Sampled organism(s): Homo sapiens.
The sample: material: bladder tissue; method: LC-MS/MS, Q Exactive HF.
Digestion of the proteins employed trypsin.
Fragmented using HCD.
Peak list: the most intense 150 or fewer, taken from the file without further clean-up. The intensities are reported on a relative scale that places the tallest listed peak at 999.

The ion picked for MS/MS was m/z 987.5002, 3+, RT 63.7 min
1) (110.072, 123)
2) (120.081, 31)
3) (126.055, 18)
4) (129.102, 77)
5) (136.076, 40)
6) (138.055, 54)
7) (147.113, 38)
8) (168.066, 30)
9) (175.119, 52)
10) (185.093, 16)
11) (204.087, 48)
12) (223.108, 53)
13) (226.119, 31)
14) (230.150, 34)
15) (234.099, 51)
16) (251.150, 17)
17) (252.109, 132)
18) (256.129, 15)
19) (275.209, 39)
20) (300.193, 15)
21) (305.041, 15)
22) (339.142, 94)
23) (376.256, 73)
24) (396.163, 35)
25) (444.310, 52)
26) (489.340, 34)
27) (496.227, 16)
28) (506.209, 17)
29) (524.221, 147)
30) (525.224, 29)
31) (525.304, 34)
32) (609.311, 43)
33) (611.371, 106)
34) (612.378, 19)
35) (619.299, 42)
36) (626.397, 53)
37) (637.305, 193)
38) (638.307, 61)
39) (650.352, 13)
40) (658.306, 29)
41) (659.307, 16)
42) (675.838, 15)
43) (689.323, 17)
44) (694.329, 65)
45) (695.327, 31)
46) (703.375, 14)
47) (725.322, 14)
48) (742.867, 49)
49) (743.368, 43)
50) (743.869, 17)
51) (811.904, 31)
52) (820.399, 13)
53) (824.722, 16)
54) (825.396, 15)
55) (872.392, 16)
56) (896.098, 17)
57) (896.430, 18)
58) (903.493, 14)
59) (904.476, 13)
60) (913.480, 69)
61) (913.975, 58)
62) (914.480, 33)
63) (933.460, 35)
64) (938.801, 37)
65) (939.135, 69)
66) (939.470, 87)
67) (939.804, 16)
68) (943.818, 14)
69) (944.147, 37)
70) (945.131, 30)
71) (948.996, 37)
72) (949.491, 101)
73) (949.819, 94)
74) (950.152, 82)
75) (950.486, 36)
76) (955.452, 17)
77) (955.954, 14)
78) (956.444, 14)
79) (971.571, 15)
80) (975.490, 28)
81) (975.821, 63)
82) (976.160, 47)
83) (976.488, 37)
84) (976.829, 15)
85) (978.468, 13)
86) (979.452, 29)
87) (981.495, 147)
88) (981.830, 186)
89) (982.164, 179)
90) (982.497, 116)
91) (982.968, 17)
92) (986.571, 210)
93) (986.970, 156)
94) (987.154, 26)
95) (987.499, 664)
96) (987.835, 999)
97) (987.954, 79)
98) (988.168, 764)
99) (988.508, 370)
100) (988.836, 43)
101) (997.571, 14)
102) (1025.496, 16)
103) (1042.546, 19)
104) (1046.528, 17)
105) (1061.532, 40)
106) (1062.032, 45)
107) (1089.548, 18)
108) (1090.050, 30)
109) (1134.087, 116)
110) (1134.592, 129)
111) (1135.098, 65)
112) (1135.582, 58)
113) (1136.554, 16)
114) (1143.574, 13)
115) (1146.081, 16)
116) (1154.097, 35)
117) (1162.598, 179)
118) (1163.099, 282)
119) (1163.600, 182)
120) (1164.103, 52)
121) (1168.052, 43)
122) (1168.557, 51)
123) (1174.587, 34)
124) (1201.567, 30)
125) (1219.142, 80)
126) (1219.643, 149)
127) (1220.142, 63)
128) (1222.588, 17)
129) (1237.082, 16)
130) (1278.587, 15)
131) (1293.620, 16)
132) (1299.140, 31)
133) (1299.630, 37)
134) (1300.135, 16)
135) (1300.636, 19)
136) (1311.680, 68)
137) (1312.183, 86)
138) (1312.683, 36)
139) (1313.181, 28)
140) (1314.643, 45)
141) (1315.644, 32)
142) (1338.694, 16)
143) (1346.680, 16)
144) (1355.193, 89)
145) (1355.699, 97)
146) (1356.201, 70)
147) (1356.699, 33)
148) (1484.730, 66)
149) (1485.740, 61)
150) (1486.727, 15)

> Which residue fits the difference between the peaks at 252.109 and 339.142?
Difference 87.033, in line with serine (S) (residue mass 87.032).

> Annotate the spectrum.
147.113 (y1+); 275.209 (y2+); 376.256 (y3+); 489.340 (y4+); 626.397 (y5+); 997.571 (y8+); 1338.694 (y11+); 913.480 (y15++); 948.996 (y16++); 1134.087 (y20++); 1162.598 (y21++); 1219.142 (y22++); 1311.680 (y24++); 1355.193 (y25++); 949.491 (y26+++); 252.109 (b3+); 339.142 (b4+); 396.163 (b5+); 524.221 (b6+); 637.305 (b7+); 694.329 (b8+); 811.904 (b17++); 1168.052 (b23++); 129.102 (y1-H2O+); 904.476 (y15-H2O++); 1346.680 (y25-NH3++); 234.099 (b3-H2O+); 506.209 (b6-H2O+); 619.299 (b7-H2O+); 496.227 (a6+); 609.311 (a7+); 981.495 (precursor-H2O+++); 987.499 (precursor+++); 185.093 (PS internal); 230.150 (TK internal); 251.150 (HL internal); 256.129 (APS internal); 110.072 (Imm-H); 120.081 (Imm-F); 525.224 (b6+ 13C); 638.307 (b7+ 13C); 695.327 (b8+ 13C); 913.975 (y15++ 13C); 914.480 (y15++ 13C2); 949.819 (y26+++ 13C); 950.152 (y26+++ 13C2); 950.486 (y26+++ 13C3); 981.830 (precursor-H2O+++ 13C); 982.164 (precursor-H2O+++ 13C2); 982.497 (precursor-H2O+++ 13C3); 987.835 (precursor+++ 13C); 988.168 (precursor+++ 13C2); 988.508 (precursor+++ 13C3); 1134.592 (y20++ 13C); 1135.098 (y20++ 13C2); 1163.099 (y21++ 13C); 1163.600 (y21++ 13C2); 1164.103 (y21++ 13C3); 1168.557 (b23++ 13C); 1219.643 (y22++ 13C); 1220.142 (y22++ 13C2); 1312.183 (y24++ 13C); 1312.683 (y24++ 13C2); 1313.181 (y24++ 13C3); 1355.699 (y25++ 13C); 1356.201 (y25++ 13C2); 1356.699 (y25++ 13C3)

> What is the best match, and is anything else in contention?
  GGHSGQLGPSSVAPSFRPEDELEHLTKK (prob. 0.99)